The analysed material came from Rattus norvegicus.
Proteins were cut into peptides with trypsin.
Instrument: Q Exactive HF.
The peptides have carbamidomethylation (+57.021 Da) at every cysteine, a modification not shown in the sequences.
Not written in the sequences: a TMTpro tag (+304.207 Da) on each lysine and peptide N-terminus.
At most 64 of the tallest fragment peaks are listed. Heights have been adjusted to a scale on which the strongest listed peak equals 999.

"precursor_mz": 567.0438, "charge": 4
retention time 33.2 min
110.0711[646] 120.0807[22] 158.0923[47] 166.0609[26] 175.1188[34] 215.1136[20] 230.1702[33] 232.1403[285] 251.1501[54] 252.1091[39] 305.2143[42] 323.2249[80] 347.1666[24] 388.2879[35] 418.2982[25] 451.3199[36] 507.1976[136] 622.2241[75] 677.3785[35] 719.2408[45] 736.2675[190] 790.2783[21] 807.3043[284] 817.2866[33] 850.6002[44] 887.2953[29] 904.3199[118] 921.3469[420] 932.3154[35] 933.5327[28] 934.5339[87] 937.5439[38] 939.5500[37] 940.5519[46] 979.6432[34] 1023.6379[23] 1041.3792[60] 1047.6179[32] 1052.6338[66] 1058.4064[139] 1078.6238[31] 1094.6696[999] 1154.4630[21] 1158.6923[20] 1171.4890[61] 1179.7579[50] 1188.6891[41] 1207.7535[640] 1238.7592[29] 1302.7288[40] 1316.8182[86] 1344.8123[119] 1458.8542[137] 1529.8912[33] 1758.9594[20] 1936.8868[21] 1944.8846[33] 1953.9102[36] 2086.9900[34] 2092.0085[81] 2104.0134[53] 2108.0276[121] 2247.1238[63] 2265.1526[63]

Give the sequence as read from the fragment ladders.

At charge 4+, a precursor m/z of 567.0438 gives a neutral mass of 2264.146 Da.

y series, read from the C-terminus, beginning at water plus a proton (19.018):
y1 175.1188: +156.1010 = R
y2 232.1403: +57.0215 = G
y3 347.1666: +115.0263 = D
y4 507.1976: +160.0310 = C(+57.02)
y5 622.2241: +115.0265 = D
y6 736.2675: +114.0434 = N
y7 807.3043: +71.0368 = A
y8 921.3469: +114.0426 = N
y9 1058.4064: +137.0595 = H
y10 1171.4890: +113.0826 = L/I
Delta (MH+ - last y): 1093.66 = a stretch of undetermined residues

The b series goes from the N-terminus, and its starting value is a proton (1.007):
b1 418.2982: +417.2909 = L/I with the terminal +304.21
b2 850.6002: +432.3020 = K(+304.21)
b3 979.6432: +129.0430 = E
b4 1094.6696: +115.0264 = D
b5 1207.7535: +113.0839 = L/I
b6 1344.8123: +137.0588 = H
b7 1458.8542: +114.0419 = N
b8 1529.8912: +71.0370 = A
b10 1758.9594: +229.0682 = a gap that fits D + N (order open)

The sequence assigned to this spectrum is LKEDLHNANDCDGR, and its computed mass is 2264.146 Da. Telling L from I takes more than these masses.

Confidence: almost certain, 99%
Interpreted peaks: 110.0711 (Imm-H), 158.0923 (y1-17), 175.1188 (y1), 215.1136 (y2-17), 232.1403 (y2), 251.1501 (internal-LH), 252.1091 (internal-HN), 305.2143 (intact tag), 347.1666 (y3), 418.2982 (b1), 507.1976 (y4), 622.2241 (y5), 677.3785 (internal-KED), 719.2408 (y6-17), 736.2675 (y6), 790.2783 (y7-17), 807.3043 (y7), 850.6002 (b2), 904.3199 (y8-17), 921.3469 (y8), 979.6432 (b3), 1041.3792 (y9-17), 1058.4064 (y9), 1094.6696 (b4), 1154.4630 (y10-17), 1171.4890 (y10), 1179.7579 (a5), 1207.7535 (b5), 1316.8182 (a6), 1344.8123 (b6), 1458.8542 (b7), 1529.8912 (b8), 1758.9594 (b10), 2265.1526 (precursor)